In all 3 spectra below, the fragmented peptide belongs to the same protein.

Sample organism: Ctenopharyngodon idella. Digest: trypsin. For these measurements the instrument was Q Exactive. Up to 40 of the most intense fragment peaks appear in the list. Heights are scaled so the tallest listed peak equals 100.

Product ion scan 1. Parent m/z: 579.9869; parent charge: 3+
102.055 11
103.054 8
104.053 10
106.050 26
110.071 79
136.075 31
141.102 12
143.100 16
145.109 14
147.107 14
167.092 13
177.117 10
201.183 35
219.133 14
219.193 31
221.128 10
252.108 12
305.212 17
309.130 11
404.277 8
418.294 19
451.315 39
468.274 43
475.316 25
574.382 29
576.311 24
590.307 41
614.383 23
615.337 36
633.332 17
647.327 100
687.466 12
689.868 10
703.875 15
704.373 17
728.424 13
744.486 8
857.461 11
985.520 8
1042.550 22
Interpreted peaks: 106.05 is y1 +S; 219.13 is y2 +L; 468.27 is b1 +[+304.2054]-Y; 615.34 is b2 +F; 728.42 is b3 +I; 857.46 is b4 +E; 985.52 is b5 +Q; 1042.55 is b6 +G; 590.31 is b7^2+ +H; 647.33 is b8^2+ +N; 703.88 is b9^2+ +I; 252.11 is internal HN; 309.13 is internal GHN; 102.06 is imm. E; 110.07 is imm. H; 136.08 is imm. Y; 305.21 is tag ion; 704.37 is b9^2+ iso1
Best candidate: [+304.2054]-YFIEQGHNILLS (0.99)

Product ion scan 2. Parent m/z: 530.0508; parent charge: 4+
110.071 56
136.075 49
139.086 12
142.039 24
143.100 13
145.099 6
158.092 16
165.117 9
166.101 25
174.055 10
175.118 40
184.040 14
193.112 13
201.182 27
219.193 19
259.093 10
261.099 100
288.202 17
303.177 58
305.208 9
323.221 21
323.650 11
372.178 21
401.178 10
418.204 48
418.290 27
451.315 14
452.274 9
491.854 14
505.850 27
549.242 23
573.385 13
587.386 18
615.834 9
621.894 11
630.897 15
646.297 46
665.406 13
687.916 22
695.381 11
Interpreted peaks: 175.12 is y1 +R; 303.18 is y3 +GA; 418.20 is y4 +N[+0.9840]; 549.24 is y5 +M; 646.30 is y6 +P; 323.65 is y6^2+; 372.18 is y7^2+ +P; 418.29 is b1 +[+304.2054]-I; 505.85 is b6^2+; 587.39 is b7^2+ +Y; 630.90 is b8^2+ +S; 687.92 is b9^2+ +N; 158.09 is y1-NH3; 401.18 is y4-NH3; 621.89 is b8-H2O^2+; 136.08 is imm. Y
Best candidate: [+304.2054]-ILIRPIYSNPPMN[+0.9840]GAR (0.99)

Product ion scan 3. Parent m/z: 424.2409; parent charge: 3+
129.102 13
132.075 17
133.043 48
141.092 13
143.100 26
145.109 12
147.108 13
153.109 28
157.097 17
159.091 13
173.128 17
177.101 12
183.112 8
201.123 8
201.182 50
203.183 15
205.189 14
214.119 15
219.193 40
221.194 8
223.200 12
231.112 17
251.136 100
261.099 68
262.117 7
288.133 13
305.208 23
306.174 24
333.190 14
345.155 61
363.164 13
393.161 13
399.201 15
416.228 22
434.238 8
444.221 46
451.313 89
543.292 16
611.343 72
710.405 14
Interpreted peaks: 451.31 is y1 +K[+304.2054]; 611.34 is y2 +C[+57.0215]; 306.17 is y2^2+; 710.41 is y3 +V; 157.10 is b2 +VG; 214.12 is b3 +G; 444.22 is b5-H2O; 543.29 is b6-H2O; 129.10 is a2; 262.12 is internal GGF; 363.16 is internal GGFT; 133.04 is imm. C(cam); 305.21 is tag ion
Best candidate: VGGFTVVC[+57.0215]K[+304.2054] (0.98)

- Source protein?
  Aspartate aminotransferase (GOT2, A0A7R5U4W7).

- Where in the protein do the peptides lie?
  YFIEQGHNILLS (212-223), VGGFTVVCK (237-245), ILIRPIYSNPPMNGAR (259-274).

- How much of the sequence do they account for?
  11% (37 of 335 residues).